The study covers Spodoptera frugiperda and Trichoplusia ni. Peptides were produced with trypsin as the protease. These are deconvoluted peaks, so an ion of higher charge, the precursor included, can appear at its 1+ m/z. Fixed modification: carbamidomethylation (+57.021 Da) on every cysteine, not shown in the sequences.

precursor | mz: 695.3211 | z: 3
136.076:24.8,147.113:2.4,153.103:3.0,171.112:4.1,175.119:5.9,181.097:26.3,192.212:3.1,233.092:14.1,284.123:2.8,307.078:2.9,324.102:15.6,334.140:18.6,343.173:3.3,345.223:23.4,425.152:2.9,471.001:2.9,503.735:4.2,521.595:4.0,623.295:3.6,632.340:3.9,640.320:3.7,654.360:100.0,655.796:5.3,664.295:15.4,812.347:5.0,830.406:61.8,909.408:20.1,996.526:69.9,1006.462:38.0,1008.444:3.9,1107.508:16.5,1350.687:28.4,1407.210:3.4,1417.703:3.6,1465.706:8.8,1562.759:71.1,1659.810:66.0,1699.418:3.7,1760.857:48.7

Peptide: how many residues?
The peptide is 19 residues long.

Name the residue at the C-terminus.
Arginine, R.

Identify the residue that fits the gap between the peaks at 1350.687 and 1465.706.
The two peaks differ by 115.019; this matches aspartate (D), residue mass 115.027.

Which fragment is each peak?
175.119 -> y1, 345.223 -> y3, 654.360 -> y6, 996.526 -> y9, 640.320 -> y12++, 1350.687 -> y13, 1465.706 -> y14, 1562.759 -> y15, 1659.810 -> y16, 830.406 -> y16++, 1760.857 -> y17, 324.102 -> b2, 425.152 -> b3, 171.112 -> internal VA, 284.123 -> internal PDA, 343.173 -> internal DAR, 136.076 -> imm Y

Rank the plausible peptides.
YCTPPDAAPDARDPPDVAR
Estimated confidence: 99%

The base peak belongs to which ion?
That peak, m/z 654.360, is y6: the last 6 residues (PPDVAR), charge 1+.